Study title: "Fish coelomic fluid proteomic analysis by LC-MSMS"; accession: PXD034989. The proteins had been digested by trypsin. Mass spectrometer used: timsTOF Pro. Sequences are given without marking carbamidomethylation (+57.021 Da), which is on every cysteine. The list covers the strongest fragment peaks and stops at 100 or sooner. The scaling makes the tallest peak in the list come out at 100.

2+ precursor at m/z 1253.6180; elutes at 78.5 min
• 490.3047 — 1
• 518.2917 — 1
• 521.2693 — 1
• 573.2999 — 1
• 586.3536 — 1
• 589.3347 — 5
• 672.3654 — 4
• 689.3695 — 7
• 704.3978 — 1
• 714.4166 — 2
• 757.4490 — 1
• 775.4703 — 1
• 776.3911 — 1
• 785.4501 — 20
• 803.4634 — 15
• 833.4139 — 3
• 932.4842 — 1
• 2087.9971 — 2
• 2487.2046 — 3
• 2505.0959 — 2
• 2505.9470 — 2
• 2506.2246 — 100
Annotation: 521.2693 y4, 689.3695 y6, 776.3911 y7, 833.4139 y8, 932.4842 y9, 2087.9971 y20, 518.2917 b5, 589.3347 b6, 803.4634 b8, 672.3654 b7-H2O, 785.4501 b8-H2O, 775.4703 a8, 2506.2246 prec
Peptide call: VGYVVATLPVTDDDEVGSPAWSTK
Probability correct: 90%
Modified residues: none
Theoretical neutral mass: 2505.2275 Da
Mass error: -2.4 ppm
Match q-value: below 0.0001
Observed mass: 2505.221 Da